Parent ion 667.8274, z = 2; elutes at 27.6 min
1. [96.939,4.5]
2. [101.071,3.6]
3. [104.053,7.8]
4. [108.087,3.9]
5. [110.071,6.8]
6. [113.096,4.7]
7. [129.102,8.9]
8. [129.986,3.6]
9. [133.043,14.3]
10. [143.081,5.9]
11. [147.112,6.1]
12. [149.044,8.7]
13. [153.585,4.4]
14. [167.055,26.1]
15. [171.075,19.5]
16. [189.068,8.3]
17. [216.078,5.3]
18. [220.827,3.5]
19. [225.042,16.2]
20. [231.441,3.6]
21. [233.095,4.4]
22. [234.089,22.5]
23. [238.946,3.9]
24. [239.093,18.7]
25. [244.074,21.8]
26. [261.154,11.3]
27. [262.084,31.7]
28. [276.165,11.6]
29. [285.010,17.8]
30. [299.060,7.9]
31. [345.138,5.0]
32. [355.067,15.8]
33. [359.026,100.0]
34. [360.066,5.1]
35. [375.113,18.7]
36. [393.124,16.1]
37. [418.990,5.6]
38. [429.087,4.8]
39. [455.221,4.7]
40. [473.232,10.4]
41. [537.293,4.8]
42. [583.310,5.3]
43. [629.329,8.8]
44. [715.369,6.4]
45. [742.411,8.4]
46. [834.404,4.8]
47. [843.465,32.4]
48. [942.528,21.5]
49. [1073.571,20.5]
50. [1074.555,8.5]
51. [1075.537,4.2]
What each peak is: y1 +K = 147.112 | y3 +GG = 261.154 | y5 +PD = 473.232 | y6 +R = 629.329 | y7 +L = 742.411 | y8 +T = 843.465 | y9 +V = 942.528 | y10 +M = 1073.571 | y10^2+ = 537.293 | b2 +C(+57.02)T = 262.084 | b3 +M = 393.124 | y1-18 = 129.102 | y5-18 = 455.221 | b2-18 = 244.074 | b3-18 = 375.113 | a1 = 133.043 | a2 = 234.089 | int. TM = 233.095 | Imm-M = 104.053
Plausible peptides:
- C(+57.02)TMVTLRPDGGK (0.99)
Modified residues: carbamidomethylation on C1
Calculated monoisotopic mass: 1333.6482 Da
Precursor mass error: -6.0 ppm
Protein's organism: Nitrospira moscoviensis
Order taken from the database: C1-T2, P8-D9

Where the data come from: Organism of origin: Nitrospira moscoviensis. Sample conditions: run type: fraction series; strain: M-1; genome: NZ_CP011801.1; material: cells; medium: NOB mineral salts medium with nitrite; setting: membrane bioreactor, steady state; extract: soluble protein fraction, high pH reversed-phase fractionated; fraction: high pH fraction 4. Proteins were subjected to digestion with trypsin. Instrument = Q Exactive.